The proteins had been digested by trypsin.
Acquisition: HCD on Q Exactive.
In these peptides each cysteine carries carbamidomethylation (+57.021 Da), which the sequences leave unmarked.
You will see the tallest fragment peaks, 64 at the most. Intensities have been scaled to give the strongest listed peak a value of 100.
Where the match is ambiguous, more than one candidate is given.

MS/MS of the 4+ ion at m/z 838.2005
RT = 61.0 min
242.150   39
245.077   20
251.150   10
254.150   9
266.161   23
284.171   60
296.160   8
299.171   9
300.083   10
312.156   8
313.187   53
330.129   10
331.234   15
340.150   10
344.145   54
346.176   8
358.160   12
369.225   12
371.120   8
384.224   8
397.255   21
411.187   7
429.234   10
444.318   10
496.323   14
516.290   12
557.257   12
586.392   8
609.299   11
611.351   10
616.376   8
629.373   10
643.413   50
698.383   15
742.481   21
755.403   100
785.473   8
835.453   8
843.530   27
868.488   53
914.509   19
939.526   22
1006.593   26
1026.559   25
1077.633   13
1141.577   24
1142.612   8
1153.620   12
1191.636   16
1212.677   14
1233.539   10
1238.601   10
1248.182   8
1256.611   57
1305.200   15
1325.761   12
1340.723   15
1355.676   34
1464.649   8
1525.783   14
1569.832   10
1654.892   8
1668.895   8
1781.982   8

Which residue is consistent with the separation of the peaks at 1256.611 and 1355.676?
The gap equals 99.065 and corresponds to valine (V), which has a residue mass of 99.068.

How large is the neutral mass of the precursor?
A neutral mass of 3348.773 Da follows from (m/z − 1.00728) × 4.

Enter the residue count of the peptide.
The peptide is 31 residues long.

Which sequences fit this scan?
NVVEDIANIELRPTFLGIVDDSALGSDVIHK
Confidence: high, 99%

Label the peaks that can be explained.
755.403,y7
284.171,y2
1256.611,y12
344.145,int(VED)
313.187,b3
868.488,y8
242.150,int(ALG)
1355.676,y13
1026.559,y10
1141.577,y11
266.161,y2-H2O
939.526,y9
397.255,y3
245.077,int(ED)
1191.636,y22 2+
1305.200,y24 2+
698.383,y6
1340.723,y25 2+
1525.783,y15
496.323,y4
557.257,b5
358.160,int(EDI)
611.351,y5
330.129,int(VDD)
251.150,int(IH)
340.150,int(EDI-H2O)
1238.601,y12-H2O
299.171,int(IAN)
296.160,b3-NH3
1248.182,y23 2+
346.176,int(PTF)

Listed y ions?
y2, y3, y4, y5, y6, y7, y8, y9, y10, y11, y12, y13, y15, y22, y23, y24 and y25.